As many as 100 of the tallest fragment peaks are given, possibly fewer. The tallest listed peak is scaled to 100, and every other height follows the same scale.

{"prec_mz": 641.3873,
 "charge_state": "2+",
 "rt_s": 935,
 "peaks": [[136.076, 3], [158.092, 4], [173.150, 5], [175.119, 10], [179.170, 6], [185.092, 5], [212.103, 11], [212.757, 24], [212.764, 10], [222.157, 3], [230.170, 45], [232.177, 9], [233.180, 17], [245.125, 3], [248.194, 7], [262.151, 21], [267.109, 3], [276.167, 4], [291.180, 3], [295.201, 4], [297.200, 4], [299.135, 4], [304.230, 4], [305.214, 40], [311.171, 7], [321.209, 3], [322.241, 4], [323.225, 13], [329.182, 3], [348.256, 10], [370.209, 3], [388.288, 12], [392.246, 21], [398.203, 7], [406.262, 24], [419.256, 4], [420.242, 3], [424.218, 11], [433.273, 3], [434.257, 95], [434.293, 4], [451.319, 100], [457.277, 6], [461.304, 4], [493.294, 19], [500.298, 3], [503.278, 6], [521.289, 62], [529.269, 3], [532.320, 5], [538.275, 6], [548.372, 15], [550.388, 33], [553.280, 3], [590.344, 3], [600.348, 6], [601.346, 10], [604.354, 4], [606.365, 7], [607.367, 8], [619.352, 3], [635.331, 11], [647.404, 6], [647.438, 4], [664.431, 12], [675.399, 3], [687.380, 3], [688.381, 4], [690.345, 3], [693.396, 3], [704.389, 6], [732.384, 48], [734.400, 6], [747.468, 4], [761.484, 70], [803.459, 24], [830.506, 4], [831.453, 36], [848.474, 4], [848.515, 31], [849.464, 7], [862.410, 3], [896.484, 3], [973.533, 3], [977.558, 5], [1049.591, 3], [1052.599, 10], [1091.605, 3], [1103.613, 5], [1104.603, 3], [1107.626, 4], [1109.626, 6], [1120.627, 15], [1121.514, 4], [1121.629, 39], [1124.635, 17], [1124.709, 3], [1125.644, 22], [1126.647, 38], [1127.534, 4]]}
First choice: (+304.21)-ESGGPVK(+304.21) (85%)
Modifications: a TMTpro tag on the N-terminus and a TMTpro tag on K7
Monoisotopic mass: 1280.7585 Da
Intensity explained: 51%
Protein: Charged multivesicular body protein 2A (Ube2m, A0A8I5ZYZ8)
Position in protein: 112-118
Precursor neutral mass: 1280.760 Da
Stretches of unproven order: none
Assignments: y1 451.319 | y2 550.388 | y3 647.438 | y5 761.484 | y6 848.515 | b1 434.257 | b2 521.289 | b4 635.331 | b5 732.384 | b6 831.453 | y1-NH3 434.293 | y6-H2O 830.506 | b2-H2O 503.278 | a1 406.262 | a2 493.294 | a5 704.389 | a6 803.459 | int. GGP 212.103 | int. SGGP 299.135 | int. GGPV 311.171 | tag ion 305.214

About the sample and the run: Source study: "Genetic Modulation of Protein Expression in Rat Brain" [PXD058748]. Organism(s): Rattus norvegicus. Sample conditions: material: whole brain. Protein digestion was performed with trypsin. The spectra come from Orbitrap Fusion, and fragmentation was by HCD.